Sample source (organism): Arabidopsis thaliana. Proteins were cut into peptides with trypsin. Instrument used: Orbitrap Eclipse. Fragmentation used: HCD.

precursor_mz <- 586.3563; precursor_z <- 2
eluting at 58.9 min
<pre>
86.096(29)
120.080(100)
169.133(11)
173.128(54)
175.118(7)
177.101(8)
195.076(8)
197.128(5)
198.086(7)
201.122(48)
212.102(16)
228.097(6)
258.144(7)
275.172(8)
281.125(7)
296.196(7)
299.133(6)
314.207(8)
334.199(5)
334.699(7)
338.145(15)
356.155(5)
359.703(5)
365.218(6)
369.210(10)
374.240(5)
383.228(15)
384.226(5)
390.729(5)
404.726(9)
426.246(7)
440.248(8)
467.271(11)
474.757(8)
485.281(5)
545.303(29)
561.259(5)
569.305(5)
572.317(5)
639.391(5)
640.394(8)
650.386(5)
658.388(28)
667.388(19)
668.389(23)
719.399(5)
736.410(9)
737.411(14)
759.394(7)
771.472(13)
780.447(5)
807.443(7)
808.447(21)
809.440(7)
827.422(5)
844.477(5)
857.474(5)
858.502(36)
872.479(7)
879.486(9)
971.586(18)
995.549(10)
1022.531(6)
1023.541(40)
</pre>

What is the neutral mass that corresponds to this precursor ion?
Mass (neutral) 1170.698 Da, computed as (m/z − 1.00728) × 2.

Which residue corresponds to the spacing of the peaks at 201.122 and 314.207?
Measured gap 113.085 versus residue mass 113.084: a match to leucine or isoleucine (L/I).

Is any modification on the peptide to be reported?
Modifications to report: none.

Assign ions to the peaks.
275.17: y2 +QK
374.24: y3 +V
545.30: y5 +GN
658.39: y6 +I
771.47: y7 +L
858.50: y8 +S
971.59: y9 +I
201.12: b2 +SI
314.21: b3 +I
258.14: y2-NH3
296.20: b3-H2O
383.23: b4-H2O
173.13: a2
384.23: IGNV internal
86.10: imm(L/I)

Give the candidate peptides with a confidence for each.
#1 SIISLIGNVQK (prob. 0.99)

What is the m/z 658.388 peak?
That's y6 at m/z 658.388, in other words the last 6 residues (IGNVQK), charge 1+.

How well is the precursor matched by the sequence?
Referenced to the computed m/z of 586.3559, the error is +0.7 ppm.

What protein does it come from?
Aspartokinase 2, chloroplastic (AK2, O23653), residues 478 to 488; the same sequence is also encoded elsewhere (other genes: 1).

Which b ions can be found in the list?
b2 and b3.